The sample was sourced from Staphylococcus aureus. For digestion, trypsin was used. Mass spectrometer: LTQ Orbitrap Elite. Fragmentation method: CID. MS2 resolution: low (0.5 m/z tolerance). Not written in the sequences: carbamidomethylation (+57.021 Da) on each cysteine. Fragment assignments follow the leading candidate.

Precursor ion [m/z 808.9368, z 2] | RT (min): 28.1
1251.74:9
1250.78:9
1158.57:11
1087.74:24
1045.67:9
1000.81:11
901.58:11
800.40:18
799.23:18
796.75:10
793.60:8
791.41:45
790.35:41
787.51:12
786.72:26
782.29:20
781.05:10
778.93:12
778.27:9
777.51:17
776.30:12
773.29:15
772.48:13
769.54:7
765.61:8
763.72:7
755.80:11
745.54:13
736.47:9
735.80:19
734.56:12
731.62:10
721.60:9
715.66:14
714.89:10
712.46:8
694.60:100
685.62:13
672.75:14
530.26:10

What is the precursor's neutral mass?
By the relation M = (m/z − 1.00728) × 2, M is 1615.859 Da.

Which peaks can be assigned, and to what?
694.60 [y12(2+)] | 1087.74 [y10] | 772.48 [y7] | 1158.57 [b10] | 901.58 [y8] | 530.26 [b4] | 1250.78 [y11] | 1251.74 [y11 M+1]

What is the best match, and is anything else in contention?
TQHYSVEEAIKLAK
Assignment confidence: 0.99
Next best: none in contention